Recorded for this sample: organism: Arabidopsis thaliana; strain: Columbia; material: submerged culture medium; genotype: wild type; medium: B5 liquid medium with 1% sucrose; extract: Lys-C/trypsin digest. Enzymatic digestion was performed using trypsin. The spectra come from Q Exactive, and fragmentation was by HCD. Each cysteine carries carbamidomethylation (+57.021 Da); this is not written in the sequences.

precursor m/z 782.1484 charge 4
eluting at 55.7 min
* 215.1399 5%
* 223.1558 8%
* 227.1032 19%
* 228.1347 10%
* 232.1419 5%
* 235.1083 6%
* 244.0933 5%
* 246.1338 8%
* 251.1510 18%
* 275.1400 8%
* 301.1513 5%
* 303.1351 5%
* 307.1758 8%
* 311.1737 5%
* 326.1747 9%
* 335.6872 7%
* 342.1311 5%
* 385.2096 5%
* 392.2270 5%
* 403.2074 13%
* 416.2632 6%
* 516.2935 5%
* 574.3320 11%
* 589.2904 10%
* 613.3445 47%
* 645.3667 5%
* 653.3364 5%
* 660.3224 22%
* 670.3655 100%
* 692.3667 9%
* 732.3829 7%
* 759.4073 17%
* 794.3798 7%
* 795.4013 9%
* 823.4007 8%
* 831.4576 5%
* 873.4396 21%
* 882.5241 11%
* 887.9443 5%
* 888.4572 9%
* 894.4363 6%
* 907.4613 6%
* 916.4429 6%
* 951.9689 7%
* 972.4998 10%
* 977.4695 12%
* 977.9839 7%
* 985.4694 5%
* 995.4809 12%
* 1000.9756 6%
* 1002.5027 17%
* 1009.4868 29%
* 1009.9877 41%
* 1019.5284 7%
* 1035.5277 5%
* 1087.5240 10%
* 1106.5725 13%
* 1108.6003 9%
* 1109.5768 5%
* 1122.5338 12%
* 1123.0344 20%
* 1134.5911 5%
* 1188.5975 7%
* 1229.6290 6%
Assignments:
y(4): 516.29
y(5) +P: 613.34
y(5)++: 307.18
y(6) +G: 670.37
y(6)++: 335.69
y(7)++ +I: 392.23
y(8) +V: 882.52
y(10) +PE: 1108.60
b(2) +HL: 251.15
b(7): 794.38
b(8) +L: 907.46
b(9) +Q: 1035.53
b(10) +V: 1134.59
b(15)++: 887.94
b(16)++ +G: 916.44
b(17)++ +A: 951.97
b(18)++ +D: 1009.49
b(20)++ +PE: 1122.53
y(6)-NH3: 653.34
b(18)-NH3++: 1000.98
a(2): 223.16
int(LT): 215.14
int(PE): 227.10
int(NL): 228.13
int(GAD): 244.09
int(PEV): 326.17
int(DPE): 342.13
b(18)++ isotope: 1009.99
b(20)++ isotope: 1123.03
Peptide: HLTQEANLQVGHLM[+15.9949]WGADPEVIGPNNIR
Posterior probability: 98%
Other contenders: n/a
Formula: C136H213N41O42S
Precursor error: +4.2 ppm
Backbone bonds with an ion: 14 of 27
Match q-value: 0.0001
Observed mass: 3124.564 Da